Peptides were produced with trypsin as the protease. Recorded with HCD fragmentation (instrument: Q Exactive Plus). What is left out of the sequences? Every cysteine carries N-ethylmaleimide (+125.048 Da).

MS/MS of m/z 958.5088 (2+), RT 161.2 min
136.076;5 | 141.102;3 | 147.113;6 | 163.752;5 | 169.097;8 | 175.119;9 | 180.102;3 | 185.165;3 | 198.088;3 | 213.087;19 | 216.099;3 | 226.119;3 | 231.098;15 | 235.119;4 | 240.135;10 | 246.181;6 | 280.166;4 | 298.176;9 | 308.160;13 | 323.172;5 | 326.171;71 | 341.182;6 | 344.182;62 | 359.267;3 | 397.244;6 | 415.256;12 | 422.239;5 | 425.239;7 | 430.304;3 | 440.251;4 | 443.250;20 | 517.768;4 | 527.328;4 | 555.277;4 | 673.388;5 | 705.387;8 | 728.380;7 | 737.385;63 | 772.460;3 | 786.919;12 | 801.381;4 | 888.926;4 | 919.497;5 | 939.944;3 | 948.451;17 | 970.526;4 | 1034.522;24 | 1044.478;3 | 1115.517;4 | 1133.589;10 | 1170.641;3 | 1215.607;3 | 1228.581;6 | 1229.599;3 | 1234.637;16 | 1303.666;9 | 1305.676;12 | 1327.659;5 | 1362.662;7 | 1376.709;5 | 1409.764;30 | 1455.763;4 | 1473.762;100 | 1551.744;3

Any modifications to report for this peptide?
Affirmative: oxidation on M11.

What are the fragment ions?
y1+	147.113
y2+	246.181
y3+	359.267
y4+	430.304
y6+	673.388
y7+	772.460
y8+	919.497
y9+	1034.522
y9++	517.768
y10+	1133.589
y11+	1234.637
y12+	1305.676
y13+	1376.709
y14+	1473.762
y14++	737.385
y15++	786.919
b2+	231.098
b3+	344.182
b4+	443.250
y9-CH4SO+	970.526
y11-CH4SO+	1170.641
y14-CH4SO+	1409.764
y14-H2O+	1455.763
y14-CH4SO++	705.387
y14-H2O++	728.380
b2-H2O+	213.087
b3-H2O+	326.171
b4-H2O+	425.239
a4+	415.256
PA-CO internal	141.102
PA internal	169.097
PAA internal	240.135
PAAT internal	341.182
PAATV internal	440.251
PAATVD internal	555.277

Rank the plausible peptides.
ETIVPAATVDM[Oxidation]VNEAIVK
Confidence in the match: 99%

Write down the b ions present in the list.
b2, b3 and b4.

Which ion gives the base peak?
Identity of m/z 1473.762: y14+ - the last 14 residues (PAATVDMVNEAIVK), charge 1+.

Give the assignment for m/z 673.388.
The signal at m/z 673.388 is annotated y6+: the last 6 residues (NEAIVK), charge 1+.

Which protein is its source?
Ribosome assembly protein 1 (CG10162, Q9VV61), residues 665 to 682 (other genes whose proteins hold it: 1).